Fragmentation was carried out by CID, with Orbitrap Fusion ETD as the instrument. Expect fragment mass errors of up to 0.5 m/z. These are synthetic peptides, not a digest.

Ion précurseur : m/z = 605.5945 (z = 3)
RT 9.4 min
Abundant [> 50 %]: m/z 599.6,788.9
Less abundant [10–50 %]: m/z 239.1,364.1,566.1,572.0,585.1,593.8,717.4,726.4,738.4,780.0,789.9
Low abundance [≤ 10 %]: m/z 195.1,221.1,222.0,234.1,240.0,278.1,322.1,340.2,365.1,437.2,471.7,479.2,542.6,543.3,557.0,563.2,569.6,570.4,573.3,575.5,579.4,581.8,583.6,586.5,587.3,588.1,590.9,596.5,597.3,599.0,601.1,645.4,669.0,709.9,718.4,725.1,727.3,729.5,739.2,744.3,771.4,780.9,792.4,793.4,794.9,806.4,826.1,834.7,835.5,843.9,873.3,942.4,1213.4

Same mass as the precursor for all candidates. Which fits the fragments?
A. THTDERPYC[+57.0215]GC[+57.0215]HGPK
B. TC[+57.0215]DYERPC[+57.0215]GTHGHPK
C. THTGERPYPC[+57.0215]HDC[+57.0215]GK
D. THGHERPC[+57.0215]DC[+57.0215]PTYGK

THTGERPYPC[+57.0215]HDC[+57.0215]GK, candidate C.

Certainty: secure, 99%
Peaks accounted for: 239.1 -> b2, 322.1 -> b3-H2O, 340.2 -> b3, 364.1 -> y3, 365.1 -> y3 13C, 566.1 -> y14-H2O(3+), 572.0 -> y14(3+), 599.6 -> p-H2O(3+), 645.4 -> y10(2+), 717.4 -> b12-H2O(2+), 726.4 -> b12(2+), 738.4 -> y12(2+), 780.0 -> y13-H2O(2+), 788.9 -> y13(2+), 873.3 -> y7